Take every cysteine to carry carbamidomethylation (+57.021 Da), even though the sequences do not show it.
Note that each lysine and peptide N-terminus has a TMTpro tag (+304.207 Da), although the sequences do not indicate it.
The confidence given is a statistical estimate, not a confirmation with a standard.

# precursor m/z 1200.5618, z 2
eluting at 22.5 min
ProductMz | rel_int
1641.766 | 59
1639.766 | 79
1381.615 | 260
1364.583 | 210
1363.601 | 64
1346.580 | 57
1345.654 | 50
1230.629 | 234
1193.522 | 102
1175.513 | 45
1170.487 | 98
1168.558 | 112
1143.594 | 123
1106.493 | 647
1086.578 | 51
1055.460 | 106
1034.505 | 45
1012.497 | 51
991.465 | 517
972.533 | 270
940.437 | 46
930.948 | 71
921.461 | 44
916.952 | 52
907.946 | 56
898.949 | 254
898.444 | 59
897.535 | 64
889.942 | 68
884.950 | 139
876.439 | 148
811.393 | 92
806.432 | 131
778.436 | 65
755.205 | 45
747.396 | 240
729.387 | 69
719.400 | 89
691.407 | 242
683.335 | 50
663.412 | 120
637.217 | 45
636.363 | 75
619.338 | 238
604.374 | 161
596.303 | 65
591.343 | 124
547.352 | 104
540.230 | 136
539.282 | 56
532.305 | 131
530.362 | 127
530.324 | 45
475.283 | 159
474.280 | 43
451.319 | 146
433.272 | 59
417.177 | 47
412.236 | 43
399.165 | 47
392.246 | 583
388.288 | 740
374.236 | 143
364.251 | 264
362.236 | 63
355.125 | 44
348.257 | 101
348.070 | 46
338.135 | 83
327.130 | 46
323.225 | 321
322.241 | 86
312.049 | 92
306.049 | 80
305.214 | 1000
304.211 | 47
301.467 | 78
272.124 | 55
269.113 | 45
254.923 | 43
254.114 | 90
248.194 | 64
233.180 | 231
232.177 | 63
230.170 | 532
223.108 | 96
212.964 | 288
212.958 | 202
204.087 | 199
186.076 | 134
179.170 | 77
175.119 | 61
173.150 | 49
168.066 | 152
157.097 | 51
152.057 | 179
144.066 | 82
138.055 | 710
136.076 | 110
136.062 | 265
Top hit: SM[+15.9949]GSQEDDSGNKPSSYS - very strong
Elemental formula: C85[13C]14H156N22[15N]4O40S
Error: +1.9 ppm
Explained intensity: 41%
Precursor neutral mass: 2399.109 Da
Residues whose order the peaks leave open: P13-S15, Y16-S17
Assignments:
y2 +YS	269.113
y5 +PSS	540.230
y6 +K	972.533
y7 +N	1086.578
y8 +G	1143.594
y9 +S	1230.629
y10 +D	1345.654
b1 +S	392.246
b2 +M[+15.9949]	539.282
b3 +G	596.303
b4 +S	683.335
b5 +Q	811.393
b6 +E	940.437
b7 +D	1055.460
b8 +D	1170.487
b12^2	930.948
y3-H2O	338.135
b2-CH4SO	475.283
b3-CH4SO	532.305
b4-CH4SO	619.338
b5-CH4SO	747.396
b6-CH4SO	876.439
b7-CH4SO	991.465
b8-CH4SO	1106.493
b9-CH4SO	1193.522
b11-CH4SO	1364.583
a1	364.251
p-CH4SO^2	1168.558
immonium Y	136.076
cleaved tag	305.214

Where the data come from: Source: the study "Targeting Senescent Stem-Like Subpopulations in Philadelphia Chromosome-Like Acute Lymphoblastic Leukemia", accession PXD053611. Sample source (organism): Mus musculus. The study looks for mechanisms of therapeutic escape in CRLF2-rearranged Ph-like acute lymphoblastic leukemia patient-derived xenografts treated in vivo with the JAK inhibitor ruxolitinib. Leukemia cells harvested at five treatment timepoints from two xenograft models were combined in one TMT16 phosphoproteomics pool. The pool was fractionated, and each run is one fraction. The sample: run type: fraction series; material: leukemia cells from xenograft; health: CRLF2-rearranged Ph-like B-cell acute lymphoblastic leukemia; treatment: ruxolitinib in vivo; extract: TiO2 phosphopeptide enrichment; mixed channels: ruxolitinib 0, 3, 7, 28, 56 days in two xenograft models; fraction: 16. Digestion protease: trypsin. For these measurements the instrument was Q Exactive HF and fragmentation was done by HCD.